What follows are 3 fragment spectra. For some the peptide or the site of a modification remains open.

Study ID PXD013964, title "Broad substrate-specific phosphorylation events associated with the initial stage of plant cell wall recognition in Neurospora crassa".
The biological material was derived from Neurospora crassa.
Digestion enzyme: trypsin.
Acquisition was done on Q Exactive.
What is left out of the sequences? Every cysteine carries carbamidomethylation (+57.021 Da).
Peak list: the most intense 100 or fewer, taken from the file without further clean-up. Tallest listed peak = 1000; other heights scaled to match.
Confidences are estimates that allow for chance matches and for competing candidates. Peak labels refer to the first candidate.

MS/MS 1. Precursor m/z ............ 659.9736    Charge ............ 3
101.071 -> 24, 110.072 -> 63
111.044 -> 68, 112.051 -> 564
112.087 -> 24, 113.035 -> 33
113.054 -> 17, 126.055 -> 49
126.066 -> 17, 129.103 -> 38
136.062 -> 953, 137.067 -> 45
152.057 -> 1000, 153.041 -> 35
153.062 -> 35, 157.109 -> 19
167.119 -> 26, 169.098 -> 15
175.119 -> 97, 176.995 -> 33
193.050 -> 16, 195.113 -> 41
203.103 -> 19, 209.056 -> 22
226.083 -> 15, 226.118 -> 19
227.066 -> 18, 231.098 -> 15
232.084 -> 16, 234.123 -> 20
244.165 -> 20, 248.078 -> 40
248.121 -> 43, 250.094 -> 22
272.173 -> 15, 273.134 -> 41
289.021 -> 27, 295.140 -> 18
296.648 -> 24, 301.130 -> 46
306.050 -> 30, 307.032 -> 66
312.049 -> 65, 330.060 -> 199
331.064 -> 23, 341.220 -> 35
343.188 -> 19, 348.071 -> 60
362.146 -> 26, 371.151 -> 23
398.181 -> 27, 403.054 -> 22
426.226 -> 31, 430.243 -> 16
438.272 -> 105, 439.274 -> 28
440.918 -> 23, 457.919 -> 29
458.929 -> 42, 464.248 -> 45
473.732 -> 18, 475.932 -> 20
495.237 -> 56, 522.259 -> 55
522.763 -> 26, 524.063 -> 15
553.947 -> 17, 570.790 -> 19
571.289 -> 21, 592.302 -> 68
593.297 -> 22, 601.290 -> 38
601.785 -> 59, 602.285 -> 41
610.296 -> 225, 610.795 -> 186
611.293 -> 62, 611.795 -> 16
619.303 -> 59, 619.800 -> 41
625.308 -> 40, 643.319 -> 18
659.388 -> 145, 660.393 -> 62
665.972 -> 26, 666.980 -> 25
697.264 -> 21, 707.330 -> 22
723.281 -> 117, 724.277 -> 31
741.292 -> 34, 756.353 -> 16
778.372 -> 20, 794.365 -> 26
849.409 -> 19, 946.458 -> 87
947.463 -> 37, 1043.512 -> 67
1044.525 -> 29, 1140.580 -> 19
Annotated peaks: 175.119: y1 +R, 592.302: y6, 707.330: y7 +D, 778.372: y8 +A, 849.409: y9 +A, 946.458: y10 +P, 473.732: y10^2+, 1043.512: y11 +P, 522.259: y11^2+, 1140.580: y12 +P, 570.790: y12^2+, 619.303: y13^2+ +P, 741.292: b6, 371.151: b6^2+, 157.109: y1-H2O, 610.296: y13-H2O^2+, 643.319: b6-H3PO4, 723.281: b6-H2O, 362.146: b6-H2O^2+, 112.087: imm(R-NH3), 522.763: y11^2+ iso1, 571.289: y12^2+ iso1, 610.795: y13-H2O^2+ iso1, 611.293: y13-H2O^2+ iso2, 611.795: y13-H2O^2+ iso3, 619.800: y13^2+ iso1, 947.463: y10 iso1
Top hit: RTS[Phospho]TNTPPPPAADTGASTR
Confidence: uncertain, 40%
Lower-ranked matches: RT[Phospho]STNTPPPPAADTGASTR (outside chance, 25%); RTST[Phospho]NTPPPPAADTGASTR (outside chance, 20%); RTSTNT[Phospho]PPPPAADTGASTR (outside chance, 15%)
The fragments leave the site open.
Protein match: Maintenance of telomere capping protein 1 (NCU02899, Q7SHK5)
Taxon: Neurospora crassa

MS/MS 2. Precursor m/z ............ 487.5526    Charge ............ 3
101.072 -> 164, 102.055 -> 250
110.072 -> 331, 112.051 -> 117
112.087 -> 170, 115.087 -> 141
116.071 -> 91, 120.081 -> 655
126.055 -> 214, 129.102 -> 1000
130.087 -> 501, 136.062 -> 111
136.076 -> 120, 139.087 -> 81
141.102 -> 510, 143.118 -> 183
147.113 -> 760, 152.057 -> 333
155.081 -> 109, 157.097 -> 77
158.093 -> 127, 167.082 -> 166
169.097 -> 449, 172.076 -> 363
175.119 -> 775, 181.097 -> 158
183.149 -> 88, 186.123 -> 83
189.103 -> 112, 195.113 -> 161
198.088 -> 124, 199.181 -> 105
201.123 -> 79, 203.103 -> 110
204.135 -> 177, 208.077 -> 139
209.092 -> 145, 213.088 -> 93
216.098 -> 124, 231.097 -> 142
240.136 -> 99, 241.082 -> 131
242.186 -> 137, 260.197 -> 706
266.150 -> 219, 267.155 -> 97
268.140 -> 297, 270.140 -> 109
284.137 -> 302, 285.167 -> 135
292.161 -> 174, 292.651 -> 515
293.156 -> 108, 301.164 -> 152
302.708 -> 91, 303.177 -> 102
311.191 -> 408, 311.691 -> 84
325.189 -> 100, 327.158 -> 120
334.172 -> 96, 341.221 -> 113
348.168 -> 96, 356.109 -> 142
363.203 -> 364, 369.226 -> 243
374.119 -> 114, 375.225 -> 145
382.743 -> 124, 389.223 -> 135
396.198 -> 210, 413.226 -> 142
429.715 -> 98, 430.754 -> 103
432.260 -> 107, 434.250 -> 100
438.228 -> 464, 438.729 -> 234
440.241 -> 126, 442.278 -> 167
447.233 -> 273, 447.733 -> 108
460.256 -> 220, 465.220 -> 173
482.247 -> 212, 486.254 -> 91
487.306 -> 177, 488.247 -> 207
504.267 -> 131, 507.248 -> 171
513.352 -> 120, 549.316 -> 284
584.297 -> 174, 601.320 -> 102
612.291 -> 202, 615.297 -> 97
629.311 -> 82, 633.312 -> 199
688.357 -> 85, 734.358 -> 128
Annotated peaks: 147.113: y1 +K, 260.197: y2 +L, 375.225: y3 +D, 504.267: y4 +E, 633.312: y5 +E, 734.358: y6 +T, 285.167: b2 +QR, 413.226: b3 +Q, 129.102: y1-H2O, 130.087: y1-NH3, 242.186: y2-H2O, 486.254: y4-H2O, 615.297: y5-H2O, 268.140: b2-NH3, 396.198: b3-NH3, 482.247: b4-H3PO4, 629.311: b5-H3PO4, 101.072: a1, 356.109: internal EED-H2O, 374.119: internal EED, 102.055: imm(E), 112.087: imm(R-NH3), 120.081: imm(F)
Top hit: QRQS[Phospho]FTEEDLK
Confidence: probable, 95%
Modified residues: phosphorylation on S4
Elemental formula: C58H94N17O25P
Precursor mass error: +1.0 ppm
Bond coverage: 8 of 10
Protein match: Vacuolar protein sorting-associated protein (NCU05837, Q7S5K6)
Taxon: Neurospora crassa
Residues whose order the peaks leave open: Q1-R2, S4-F5

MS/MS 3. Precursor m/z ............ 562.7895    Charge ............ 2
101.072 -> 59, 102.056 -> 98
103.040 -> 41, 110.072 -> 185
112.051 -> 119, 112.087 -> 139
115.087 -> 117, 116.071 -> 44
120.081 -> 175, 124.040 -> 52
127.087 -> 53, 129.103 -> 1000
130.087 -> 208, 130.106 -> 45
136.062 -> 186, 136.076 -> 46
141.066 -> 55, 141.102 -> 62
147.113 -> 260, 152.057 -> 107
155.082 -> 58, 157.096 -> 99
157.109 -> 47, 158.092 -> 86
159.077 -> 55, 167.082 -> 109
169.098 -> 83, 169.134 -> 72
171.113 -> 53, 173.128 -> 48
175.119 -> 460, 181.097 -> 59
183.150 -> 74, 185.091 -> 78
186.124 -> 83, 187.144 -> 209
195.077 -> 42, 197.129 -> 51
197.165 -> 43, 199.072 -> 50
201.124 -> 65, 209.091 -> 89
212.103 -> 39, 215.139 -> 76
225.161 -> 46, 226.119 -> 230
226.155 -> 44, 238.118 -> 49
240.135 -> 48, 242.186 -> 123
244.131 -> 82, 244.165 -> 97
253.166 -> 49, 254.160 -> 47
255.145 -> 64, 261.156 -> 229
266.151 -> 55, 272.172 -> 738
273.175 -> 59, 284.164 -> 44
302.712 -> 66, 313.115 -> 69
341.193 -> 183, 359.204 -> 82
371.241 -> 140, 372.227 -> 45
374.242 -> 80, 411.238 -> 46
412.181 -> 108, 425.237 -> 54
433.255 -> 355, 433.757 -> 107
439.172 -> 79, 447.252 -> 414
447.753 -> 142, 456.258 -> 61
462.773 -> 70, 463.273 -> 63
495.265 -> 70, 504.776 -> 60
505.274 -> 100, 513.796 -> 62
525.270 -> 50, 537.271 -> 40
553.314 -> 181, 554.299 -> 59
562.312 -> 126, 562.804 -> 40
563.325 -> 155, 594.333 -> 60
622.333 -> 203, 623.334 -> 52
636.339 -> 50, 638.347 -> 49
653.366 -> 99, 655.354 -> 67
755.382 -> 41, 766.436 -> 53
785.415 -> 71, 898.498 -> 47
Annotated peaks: 147.113: y1 +K, 261.156: y2 +N, 374.242: y3 +L, 242.186: b2 +KL, 129.103: y1-H2O, 130.087: y1-NH3, 244.131: y2-NH3, 785.415: y7-H3PO4, 898.498: y8-H3PO4, 225.161: b2-NH3, 554.299: b5-H3PO4, 653.366: b6-H3PO4, 766.436: b7-H3PO4, 513.796: p-H3PO4^2+, 102.056: imm(E), 130.106: y1-H2O iso1
Top hit: KLS[Phospho]ENVLNK
Confidence: probable, 90%
Modified residues: phosphorylation on S3
Elemental formula: C45H82N13O18P
Precursor mass error: +0.5 ppm
Bond coverage: 4 of 8
Protein match: Transketolase (NCU01328, F5HDV2)
Taxon: Neurospora crassa
Residues whose order the peaks leave open: K1-L2, S3-V6